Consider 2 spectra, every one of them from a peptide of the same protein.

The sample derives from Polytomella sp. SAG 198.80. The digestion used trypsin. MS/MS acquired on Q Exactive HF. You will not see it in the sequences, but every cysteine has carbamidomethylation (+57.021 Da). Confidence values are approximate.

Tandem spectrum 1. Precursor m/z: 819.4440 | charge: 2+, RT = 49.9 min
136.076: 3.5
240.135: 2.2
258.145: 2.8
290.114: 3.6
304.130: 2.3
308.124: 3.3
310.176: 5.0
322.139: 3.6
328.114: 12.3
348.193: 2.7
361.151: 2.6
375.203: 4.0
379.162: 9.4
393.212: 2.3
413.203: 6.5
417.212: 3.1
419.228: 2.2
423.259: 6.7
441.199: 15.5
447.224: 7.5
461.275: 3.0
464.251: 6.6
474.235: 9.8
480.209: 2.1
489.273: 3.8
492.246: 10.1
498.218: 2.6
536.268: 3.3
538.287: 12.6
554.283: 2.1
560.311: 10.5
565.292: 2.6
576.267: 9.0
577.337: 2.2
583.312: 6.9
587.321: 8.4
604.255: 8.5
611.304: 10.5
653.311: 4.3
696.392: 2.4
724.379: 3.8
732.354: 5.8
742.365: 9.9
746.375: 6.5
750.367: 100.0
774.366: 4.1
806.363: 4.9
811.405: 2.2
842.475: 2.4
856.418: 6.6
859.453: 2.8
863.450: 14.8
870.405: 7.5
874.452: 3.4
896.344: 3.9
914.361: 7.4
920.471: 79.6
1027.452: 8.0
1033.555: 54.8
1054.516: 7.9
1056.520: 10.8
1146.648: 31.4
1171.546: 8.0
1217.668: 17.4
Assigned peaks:
  310.176 y(2) +YK
  423.259 y(3) +L
  538.287 y(4) +D
  653.311 y(5) +D
  750.367 y(6) +P
  863.450 y(7) +L
  920.471 y(8) +G
  1033.555 y(9) +I
  1146.648 y(10) +L
  1217.668 y(11) +A
  258.145 b(3) +LGS
  492.246 b(5) +YA
  732.354 y(6)-H2O
  240.135 b(3)-H2O
  474.235 b(5)-H2O
  587.321 b(6)-H2O
  464.251 a(5)
  290.114 internal GSY-H2O
  304.130 internal SYA-H2O
  308.124 internal GSY
  322.139 internal SYA
  328.114 internal PDD
  348.193 internal YAL
  379.162 internal GSYA
  441.199 internal LPDD
  461.275 internal YALI
  136.076 imm(Y)
Interpretation: LGSYALIGLPDDLYK
Assignment confidence: very high, 99%
Also possible: none found

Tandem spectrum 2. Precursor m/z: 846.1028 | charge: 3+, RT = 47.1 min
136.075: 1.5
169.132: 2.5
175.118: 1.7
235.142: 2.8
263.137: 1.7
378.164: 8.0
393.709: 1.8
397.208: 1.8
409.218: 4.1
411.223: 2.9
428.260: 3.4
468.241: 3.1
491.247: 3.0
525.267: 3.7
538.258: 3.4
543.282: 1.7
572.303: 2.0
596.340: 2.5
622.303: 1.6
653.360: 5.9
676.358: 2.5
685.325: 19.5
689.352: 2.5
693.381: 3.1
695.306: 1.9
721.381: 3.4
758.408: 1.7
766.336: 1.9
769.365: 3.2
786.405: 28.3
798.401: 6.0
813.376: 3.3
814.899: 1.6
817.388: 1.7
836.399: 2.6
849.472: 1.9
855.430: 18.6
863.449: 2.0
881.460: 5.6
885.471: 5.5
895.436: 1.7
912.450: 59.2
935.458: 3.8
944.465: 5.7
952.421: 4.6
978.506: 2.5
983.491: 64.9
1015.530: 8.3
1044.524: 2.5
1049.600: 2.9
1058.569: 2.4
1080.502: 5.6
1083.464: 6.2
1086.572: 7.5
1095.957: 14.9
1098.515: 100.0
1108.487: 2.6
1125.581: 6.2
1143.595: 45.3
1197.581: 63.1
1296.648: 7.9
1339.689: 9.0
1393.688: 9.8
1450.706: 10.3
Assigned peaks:
  175.118 y(1) +R
  409.218 y(3) +YA
  538.258 y(4) +E
  685.325 y(5) +F
  798.401 y(6) +I
  855.430 y(7) +G
  912.450 y(8) +G
  983.491 y(9) +A
  1098.515 y(10) +D
  1197.581 y(11) +V
  1296.648 y(12) +V
  1393.688 y(13) +P
  263.137 b(2) +VY
  378.164 b(3) +D
  491.247 b(4) +L
  1015.530 b(9)
  1086.572 b(10) +A
  1143.595 b(11) +G
  572.303 b(11) 2+
  1080.502 y(10)-H2O
  817.388 y(16)-NH3 2+
  1125.581 b(11)-H2O
  235.142 a(2)
  397.208 internal PIGE
  411.223 internal PVVD
  468.241 internal PIGEA
  525.267 internal PIGEAG
  136.075 imm(Y)
Interpretation: VYDLKPIGEAGPVVDAGGIFEYAR
Assignment confidence: very high, 99%
Also possible: none found

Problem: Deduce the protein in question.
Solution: 3-isopropylmalate dehydratase (A6XGU6, Polytomella parva).

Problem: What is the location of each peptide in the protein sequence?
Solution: LGSYALIGLPDDLYK (39-53), VYDLKPIGEAGPVVDAGGIFEYAR (151-174).

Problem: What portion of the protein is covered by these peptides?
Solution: Sequence coverage is 21% (39 of 182 residues).